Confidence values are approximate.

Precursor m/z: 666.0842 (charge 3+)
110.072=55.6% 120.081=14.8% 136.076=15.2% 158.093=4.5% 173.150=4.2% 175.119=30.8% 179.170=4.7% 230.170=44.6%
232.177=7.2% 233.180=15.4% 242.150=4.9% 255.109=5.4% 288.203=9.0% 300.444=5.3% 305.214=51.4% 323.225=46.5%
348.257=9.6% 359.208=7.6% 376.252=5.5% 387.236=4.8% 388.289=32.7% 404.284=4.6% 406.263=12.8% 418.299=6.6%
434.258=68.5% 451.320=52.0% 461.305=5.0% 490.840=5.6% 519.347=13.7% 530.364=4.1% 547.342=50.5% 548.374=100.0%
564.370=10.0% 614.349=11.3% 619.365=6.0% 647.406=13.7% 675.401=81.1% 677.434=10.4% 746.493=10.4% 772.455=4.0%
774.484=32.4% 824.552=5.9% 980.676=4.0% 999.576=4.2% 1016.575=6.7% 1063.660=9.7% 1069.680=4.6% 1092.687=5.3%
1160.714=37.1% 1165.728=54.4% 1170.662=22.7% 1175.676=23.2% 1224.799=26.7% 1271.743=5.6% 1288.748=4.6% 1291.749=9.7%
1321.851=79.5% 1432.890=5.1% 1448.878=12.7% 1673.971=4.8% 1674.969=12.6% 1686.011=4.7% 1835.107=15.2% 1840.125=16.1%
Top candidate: [TMTpro]-EIQPPFK[TMTpro]PK[TMTpro] (0.99)
PTMs: a TMTpro tag on the N-terminus, a TMTpro tag on K7 and a TMTpro tag on K9 | Elemental formula: C76[13C]21H157N15[15N]6O22 | Monoisotopic mass: 1995.2339 Da | Explained intensity: 52% | Protein: Protein kinase C alpha type (PRKCA, P17252) | Position in protein: 609-617 | Species: Homo sapiens | Neutral mass: 1995.231 Da
Explained peaks:
| m/z | ion |
|---|---|
| 120.081 | imm. F |
| 242.150 | IQ internal |
| 305.214 | cleaved tag |
| 406.263 | a1 |
| 434.258 | b1 |
| 451.320 | y1 |
| 490.840 | y3++ |
| 519.347 | a2 |
| 530.364 | y2-H2O |
| 547.342 | b2 |
| 548.374 | y2 |
| 647.406 | a3 |
| 675.401 | b3 |
| 677.434 | PFK[TMTpro] internal |
| 772.455 | b4 |
| 774.484 | PPFK[TMTpro] internal |
| 980.676 | y3 |
| 1016.575 | b6 |
| 1224.799 | y5 |
| 1321.851 | y6 |
| 1432.890 | y7-NH3 |
| 1448.878 | b7 |

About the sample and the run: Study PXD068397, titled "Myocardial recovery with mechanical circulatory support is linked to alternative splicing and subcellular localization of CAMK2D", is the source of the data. The biological material was derived from Homo sapiens. The proteins had been digested by trypsin. Spectrometer: Q Exactive HF-X. The software merged each recognised isotope cluster into one peak at charge 1.